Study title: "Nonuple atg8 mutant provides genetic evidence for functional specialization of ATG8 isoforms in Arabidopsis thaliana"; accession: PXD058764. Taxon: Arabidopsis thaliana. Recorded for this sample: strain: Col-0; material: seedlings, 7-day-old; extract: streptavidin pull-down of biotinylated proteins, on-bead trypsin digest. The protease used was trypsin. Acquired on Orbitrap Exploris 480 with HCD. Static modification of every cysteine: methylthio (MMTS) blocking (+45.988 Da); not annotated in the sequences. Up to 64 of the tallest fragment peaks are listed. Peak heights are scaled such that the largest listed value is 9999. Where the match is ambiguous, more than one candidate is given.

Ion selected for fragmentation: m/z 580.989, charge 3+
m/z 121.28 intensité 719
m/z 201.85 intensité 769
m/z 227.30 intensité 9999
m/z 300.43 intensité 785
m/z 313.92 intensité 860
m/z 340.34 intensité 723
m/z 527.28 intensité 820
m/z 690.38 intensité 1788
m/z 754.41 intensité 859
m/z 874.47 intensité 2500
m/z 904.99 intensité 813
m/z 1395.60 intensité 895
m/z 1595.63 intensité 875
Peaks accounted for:
m/z 690.38: y6
m/z 874.47: y8 +PS
m/z 527.28: b5
m/z 754.41: b7 +LN
Proposed peptide: LNDALLNLPSPFADIK
Est. probability: 90%
Alternatives: n/a
PTMs: none
Molecular formula: C80H129N19O24
Calculated monoisotopic mass: 1739.9458 Da
Cleavages seen: 4 of 15
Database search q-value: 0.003
Order not fixed by the main ion series: L1-L5, L6-N7, P9-S10, P11-K16